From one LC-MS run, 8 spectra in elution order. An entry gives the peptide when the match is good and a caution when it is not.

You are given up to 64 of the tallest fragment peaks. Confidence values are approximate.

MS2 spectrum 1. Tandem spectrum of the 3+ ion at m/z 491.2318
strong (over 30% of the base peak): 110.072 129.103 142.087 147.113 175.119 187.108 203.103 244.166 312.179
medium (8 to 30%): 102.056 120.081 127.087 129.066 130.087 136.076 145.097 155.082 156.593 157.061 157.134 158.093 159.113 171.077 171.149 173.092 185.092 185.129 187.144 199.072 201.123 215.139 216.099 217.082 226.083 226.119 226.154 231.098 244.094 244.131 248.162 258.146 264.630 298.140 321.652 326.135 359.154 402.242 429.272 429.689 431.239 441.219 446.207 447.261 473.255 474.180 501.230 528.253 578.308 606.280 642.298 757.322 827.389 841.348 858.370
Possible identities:
1. NEK[Carboxymethyl]AITDNSEHR, 0.75
Fragment ions: 102.06 [immonium E] | 110.07 [immonium H] | 156.59 [y2^2+] | 158.09 [y1-NH3] | 175.12 [y1] | 216.10 [a2] | 226.08 [b2-H2O] | 244.09 [b2] | 264.63 [y4^2+] | 312.18 [y2] | 321.65 [y5^2+] | 429.69 [y7^2+] | 441.22 [y3] | 501.23 [b4] | 528.25 [y4] | 642.30 [y5] | 757.32 [y6] | 841.35 [y7-NH3] | 858.37 [y7]

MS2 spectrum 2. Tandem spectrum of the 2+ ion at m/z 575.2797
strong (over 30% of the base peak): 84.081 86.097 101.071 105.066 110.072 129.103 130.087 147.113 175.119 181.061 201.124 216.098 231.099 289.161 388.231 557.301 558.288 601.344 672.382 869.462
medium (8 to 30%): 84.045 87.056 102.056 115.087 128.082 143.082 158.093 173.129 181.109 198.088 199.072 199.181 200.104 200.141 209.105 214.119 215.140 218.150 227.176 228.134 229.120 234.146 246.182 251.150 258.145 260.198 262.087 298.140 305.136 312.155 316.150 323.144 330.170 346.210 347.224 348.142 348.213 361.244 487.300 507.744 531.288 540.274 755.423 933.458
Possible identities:
1. SQNM[Oxidation]ANVVNR via the M+1 peak, 0.99
Calculated monoisotopic mass: 1147.5404 Da
Fragment ions: 84.05 [immonium Q-NH3] | 87.06 [immonium N] | 101.07 [immonium Q] | 158.09 [y1-NH3] | 175.12 [y1] | 198.09 [b2-H2O] | 199.07 [b2-NH3] | 216.10 [b2] | 289.16 [y2] | 388.23 [y3] | 487.30 [y4] | 601.34 [y5] | 672.38 [y6] | 869.46 [y8-CH4SO] | 933.46 [y8]

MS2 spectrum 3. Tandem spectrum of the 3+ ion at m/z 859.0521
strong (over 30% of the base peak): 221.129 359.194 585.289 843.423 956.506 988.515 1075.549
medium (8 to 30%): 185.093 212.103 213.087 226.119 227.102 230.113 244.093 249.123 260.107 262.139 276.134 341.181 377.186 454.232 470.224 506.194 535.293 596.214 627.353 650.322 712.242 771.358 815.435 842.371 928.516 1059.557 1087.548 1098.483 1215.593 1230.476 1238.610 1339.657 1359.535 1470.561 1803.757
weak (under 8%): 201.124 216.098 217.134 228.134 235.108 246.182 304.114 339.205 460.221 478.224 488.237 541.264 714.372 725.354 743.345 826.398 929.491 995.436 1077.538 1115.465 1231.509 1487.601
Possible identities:
1. RIIEDSEIMQEDDDNWPEPDK via the M+1 peak, 0.99
Calculated monoisotopic mass: 2573.1228 Da
Fragment ions: 185.09 [internal PD-CO] | 213.09 [internal PD] | 227.10 [internal PE] | 260.11 [internal MQ] | 262.14 [y2] | 341.18 [y3-H2O] | 359.19 [y3] | 377.19 [y6-H2O^2+] | 470.22 [y4-H2O] | 488.24 [y4] | 585.29 [y5] | 627.35 [b5] | 714.37 [b6] | 771.36 [y6] | 826.40 [b7-NH3] | 843.42 [b7] | 928.52 [a8] | 956.51 [b8] | 995.44 [b16^2+] | 1059.56 [a9] | 1087.55 [b9] | 1115.47 [y9] | 1215.59 [b10] | 1230.48 [y10] | 1359.54 [y11] | 1470.56 [y12-NH3] | 1487.60 [y12] | 1803.76 [b15]

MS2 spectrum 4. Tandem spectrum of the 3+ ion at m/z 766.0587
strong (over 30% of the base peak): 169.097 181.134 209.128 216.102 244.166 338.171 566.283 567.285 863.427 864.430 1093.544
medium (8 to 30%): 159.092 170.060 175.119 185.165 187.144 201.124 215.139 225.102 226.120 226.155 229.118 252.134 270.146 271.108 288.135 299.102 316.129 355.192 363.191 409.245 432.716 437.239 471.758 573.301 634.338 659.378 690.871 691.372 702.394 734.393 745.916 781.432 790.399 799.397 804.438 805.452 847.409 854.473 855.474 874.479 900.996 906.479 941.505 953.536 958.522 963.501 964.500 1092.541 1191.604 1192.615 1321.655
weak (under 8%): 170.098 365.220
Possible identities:
1. WEPATIESPQTHM[Oxidation]ALTLQPK via the M+2 peak, 0.65
2. WEPATIESP[Oxidation]QTHMALTLQPK via the M+2 peak, 0.05
Fragment ions, assuming the first: 159.09 [immonium W] | 226.16 [y2-H2O] | 244.17 [y2] | 288.14 [a2] | 316.13 [b2] | 355.19 [y3-NH3] | 690.87 [y12^2+] | 691.37 [y12^2+ iso1] | 734.39 [y13^2+] | 790.40 [y14-NH3^2+] | 941.51 [y17^2+]

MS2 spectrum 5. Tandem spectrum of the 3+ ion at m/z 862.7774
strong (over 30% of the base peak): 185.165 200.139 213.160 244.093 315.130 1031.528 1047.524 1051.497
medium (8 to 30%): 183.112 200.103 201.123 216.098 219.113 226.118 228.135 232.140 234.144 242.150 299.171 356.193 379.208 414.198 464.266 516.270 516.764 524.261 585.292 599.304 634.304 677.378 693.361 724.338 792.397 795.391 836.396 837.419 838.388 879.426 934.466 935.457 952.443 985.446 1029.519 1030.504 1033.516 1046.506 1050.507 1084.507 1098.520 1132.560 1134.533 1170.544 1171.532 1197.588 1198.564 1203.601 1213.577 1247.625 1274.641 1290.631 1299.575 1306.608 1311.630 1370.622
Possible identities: no peptide assigned

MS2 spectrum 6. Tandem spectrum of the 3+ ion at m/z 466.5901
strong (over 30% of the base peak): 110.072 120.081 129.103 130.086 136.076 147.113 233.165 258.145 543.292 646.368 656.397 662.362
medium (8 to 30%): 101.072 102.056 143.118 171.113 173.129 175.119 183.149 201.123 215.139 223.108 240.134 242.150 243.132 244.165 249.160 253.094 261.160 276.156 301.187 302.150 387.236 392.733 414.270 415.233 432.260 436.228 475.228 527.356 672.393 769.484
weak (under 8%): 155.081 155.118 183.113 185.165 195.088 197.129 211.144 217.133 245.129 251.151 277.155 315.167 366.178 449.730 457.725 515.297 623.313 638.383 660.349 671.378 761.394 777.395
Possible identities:
1. LSGLLH[Oxidation]DPLFNR, 0.35
2. LSGLLHDP[Oxidation]LFNR, 0.35
Fragment ions, assuming the first: 110.07 [immonium H] | 120.08 [immonium F] | 173.13 [a2] | 175.12 [y1] | 183.11 [b2-H2O] | 201.12 [b2] | 240.13 [b3-H2O] | 258.15 [b3] | 436.23 [y3] | 457.73 [y7^2+] | 646.37 [y5] | 761.39 [y6]

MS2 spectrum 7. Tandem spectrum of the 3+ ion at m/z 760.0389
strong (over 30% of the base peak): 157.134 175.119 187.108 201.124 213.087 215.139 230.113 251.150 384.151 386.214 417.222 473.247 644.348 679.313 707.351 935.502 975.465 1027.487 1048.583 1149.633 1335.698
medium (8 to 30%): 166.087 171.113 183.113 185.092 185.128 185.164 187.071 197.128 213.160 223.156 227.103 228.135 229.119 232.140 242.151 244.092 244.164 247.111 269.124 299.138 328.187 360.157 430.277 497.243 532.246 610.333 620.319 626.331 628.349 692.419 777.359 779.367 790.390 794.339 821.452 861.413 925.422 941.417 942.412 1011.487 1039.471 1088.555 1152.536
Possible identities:
1. HLYTLPGNDVINAM[Dioxidation]SFSPNR, 0.90
Calculated monoisotopic mass: 2277.0848 Da
Fragment ions: 175.12 [y1] | 223.16 [a2] | 251.15 [b2] | 269.12 [internal PGN] | 299.14 [internal SPN] | 328.19 [internal DVI] | 384.15 [internal PGND] | 386.21 [y3] | 473.25 [y4] | 497.24 [b4-H2O] | 610.33 [b5-H2O] | 620.32 [y5] | 628.35 [b5] | 707.35 [y6] | 777.36 [y14^2+] | 941.42 [y8] | 942.41 [y8 iso1] | 1011.49 [b9]

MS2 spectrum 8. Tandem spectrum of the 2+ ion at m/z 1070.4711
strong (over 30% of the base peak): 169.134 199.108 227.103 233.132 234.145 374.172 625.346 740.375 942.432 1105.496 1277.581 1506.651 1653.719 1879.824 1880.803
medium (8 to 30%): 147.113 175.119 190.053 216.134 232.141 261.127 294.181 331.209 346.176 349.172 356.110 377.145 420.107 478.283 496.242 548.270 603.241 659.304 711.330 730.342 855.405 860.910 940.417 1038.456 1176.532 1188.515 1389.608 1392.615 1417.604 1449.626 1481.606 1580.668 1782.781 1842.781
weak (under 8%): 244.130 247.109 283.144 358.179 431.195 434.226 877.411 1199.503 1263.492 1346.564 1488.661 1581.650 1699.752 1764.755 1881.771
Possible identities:
1. YTENAGDGGMFGFMINTADK via the M+1 peak, 0.60
2. C[Carbamidomethyl]APGYTGDRC[Carbamidomethyl]REEC[Carbamidomethyl]PVGR, 0.05
Fragment ions, assuming the first: 147.11 [y1] | 244.13 [y2-H2O] | 247.11 [b2-H2O] | 434.23 [y4] | 548.27 [y5]

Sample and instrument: Organisms in this study: Caenorhabditis elegans and Homo sapiens. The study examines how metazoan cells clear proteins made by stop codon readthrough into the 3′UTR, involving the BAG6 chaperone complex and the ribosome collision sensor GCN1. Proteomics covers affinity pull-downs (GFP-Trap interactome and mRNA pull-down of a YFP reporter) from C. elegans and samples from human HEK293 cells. Proteins were proteolysed with trypsin. Spectra were recorded on Q Exactive HF using HCD fragmentation.